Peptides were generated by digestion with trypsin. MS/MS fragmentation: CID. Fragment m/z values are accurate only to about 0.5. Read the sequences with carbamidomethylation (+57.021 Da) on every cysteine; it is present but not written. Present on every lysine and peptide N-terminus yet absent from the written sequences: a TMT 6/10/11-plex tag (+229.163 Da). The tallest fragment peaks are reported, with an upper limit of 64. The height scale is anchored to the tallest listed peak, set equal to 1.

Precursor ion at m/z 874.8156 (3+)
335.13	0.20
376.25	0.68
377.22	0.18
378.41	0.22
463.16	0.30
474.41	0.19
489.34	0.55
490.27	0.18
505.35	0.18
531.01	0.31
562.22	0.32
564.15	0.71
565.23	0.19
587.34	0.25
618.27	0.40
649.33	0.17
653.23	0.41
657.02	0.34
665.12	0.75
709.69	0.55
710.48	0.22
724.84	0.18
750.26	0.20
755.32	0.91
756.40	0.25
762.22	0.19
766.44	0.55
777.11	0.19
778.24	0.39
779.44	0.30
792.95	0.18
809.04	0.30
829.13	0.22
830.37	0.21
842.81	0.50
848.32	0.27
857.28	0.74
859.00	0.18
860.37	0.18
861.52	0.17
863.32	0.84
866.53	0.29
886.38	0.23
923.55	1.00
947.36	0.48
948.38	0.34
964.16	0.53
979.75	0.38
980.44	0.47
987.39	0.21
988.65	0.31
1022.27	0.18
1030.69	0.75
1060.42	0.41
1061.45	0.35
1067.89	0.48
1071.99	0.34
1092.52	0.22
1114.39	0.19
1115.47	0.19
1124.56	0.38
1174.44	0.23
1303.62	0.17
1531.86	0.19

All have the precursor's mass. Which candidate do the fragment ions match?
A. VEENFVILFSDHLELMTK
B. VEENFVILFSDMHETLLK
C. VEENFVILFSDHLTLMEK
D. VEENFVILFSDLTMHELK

Option D: VEENFVILFSDLTMHELK. Matched b and y ion counts: 7 for A, 8 for B, 8 for C and 13 for D.

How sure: high, 99%
Fragment annotation:
| m/z | ion |
|---|---|
| 755.32 | y4 |
| 376.25 | y1 |
| 489.34 | y2 |
| 947.36 | b6 |
| 1067.89 | b16 2+ |
| 1060.42 | b7 |
| 618.27 | y3 |
| 1124.56 | b17 2+ |
| 1061.45 | b7 isotope |
| 948.38 | b6 isotope |
| 848.32 | b5 |
| 587.34 | b3 or b8 2+ |
| 756.40 | y4 isotope |
| 886.38 | y5 |
| 378.41 | y4 2+ |
| 987.39 | y6 |
| 762.22 | b11 2+ |
| 1115.47 | b17-NH3 2+ or b17-H2O 2+ |
| 490.27 | y2 isotope |
| 377.22 | y1 isotope |
| 860.37 | b13-H2O 2+ or b13-NH3 2+ |
| 1303.62 | b9-NH3 |